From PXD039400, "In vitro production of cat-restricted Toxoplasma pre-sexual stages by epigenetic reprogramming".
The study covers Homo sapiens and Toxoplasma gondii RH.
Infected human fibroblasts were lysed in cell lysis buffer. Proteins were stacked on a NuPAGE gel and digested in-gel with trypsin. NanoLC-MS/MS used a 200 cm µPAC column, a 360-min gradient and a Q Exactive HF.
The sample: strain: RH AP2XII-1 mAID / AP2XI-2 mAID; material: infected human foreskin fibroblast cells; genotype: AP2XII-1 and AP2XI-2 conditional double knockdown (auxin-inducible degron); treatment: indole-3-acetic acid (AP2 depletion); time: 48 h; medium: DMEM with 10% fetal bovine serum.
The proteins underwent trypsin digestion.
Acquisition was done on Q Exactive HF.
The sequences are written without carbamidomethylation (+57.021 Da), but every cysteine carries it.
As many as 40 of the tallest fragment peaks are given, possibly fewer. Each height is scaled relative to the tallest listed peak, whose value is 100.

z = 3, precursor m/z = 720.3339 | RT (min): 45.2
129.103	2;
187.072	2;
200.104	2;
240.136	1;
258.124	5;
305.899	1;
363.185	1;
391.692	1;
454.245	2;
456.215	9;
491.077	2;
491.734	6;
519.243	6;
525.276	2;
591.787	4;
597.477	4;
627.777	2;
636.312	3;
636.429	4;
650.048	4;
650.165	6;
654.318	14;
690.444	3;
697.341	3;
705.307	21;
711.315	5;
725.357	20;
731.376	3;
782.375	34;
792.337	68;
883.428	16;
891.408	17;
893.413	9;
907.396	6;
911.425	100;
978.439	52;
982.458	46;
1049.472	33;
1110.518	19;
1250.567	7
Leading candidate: RPAEAEAGEAQASVSGENEEK 99%
Elemental formula: C86H139N27O38; Calculated mass: 2157.9774 Da; Error: +1.1 ppm; Share of listed intensity explained: 90%; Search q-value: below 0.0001; From protein: Cullin family protein (TGRH88_014150, A0A7J6KD56); Residues: 621-641; Protein's organism: Toxoplasma gondii; Measured neutral mass: 2157.980 Da
Ions assigned: y1-H2O at 129.103 | internal-GE at 187.072 | internal-AQ at 200.104 | b7^2 at 363.185 | b8^2 at 391.692 | b4 at 454.245 | b9^2 at 456.215 | b10^2 at 491.734 | y4 at 519.243 | b5 at 525.276 | b6-H2O at 636.312 | b6 at 654.318 | y6 at 705.307 | b7 at 725.357 | b8 at 782.375 | y7 at 792.337 | a9 at 883.428 | y8 at 891.408 | b9-H2O at 893.413 | b9 at 911.425 | y9 at 978.439 | b10 at 982.458 | y10 at 1049.472 | b11 at 1110.518 | b13-H2O at 1250.567